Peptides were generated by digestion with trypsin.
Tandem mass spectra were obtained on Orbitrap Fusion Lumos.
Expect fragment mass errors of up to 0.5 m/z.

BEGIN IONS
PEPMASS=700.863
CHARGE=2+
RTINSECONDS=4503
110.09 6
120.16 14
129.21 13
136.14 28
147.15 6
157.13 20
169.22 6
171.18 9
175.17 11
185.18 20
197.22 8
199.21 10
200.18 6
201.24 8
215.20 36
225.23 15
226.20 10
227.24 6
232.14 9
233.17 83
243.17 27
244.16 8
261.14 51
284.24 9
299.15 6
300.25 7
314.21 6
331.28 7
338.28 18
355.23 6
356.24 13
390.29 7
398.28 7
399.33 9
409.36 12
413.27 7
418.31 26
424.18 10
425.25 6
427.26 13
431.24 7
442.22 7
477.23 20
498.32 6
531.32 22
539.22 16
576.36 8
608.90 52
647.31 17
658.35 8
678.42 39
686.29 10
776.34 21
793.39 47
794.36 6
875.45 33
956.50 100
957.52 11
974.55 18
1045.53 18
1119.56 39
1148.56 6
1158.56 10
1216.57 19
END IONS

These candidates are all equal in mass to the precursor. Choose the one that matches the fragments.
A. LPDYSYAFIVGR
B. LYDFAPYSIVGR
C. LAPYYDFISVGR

Chosen: C (LAPYYDFISVGR). For the b and y ions, the match counts are 6 for A, 6 for B and 12 for C.

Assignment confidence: near certain, 99%
Fragment ions: 956.50 y(8), 608.90 y(10)++, 793.39 y(7), 1119.56 y(9), 678.42 y(6), 136.14 Y immonium, 418.31 y(4), 531.32 y(5), 776.34 y(7)-NH3, 185.18 b(2), 157.13 a(2) or y(1)-H2O, 1216.57 y(10), 120.16 F immonium, 427.26 b(4)-H2O, 175.17 y(1), 957.52 y(8) 13C, 232.14 y(2), 331.28 y(3), 794.36 y(7) 13C, 314.21 y(3)-NH3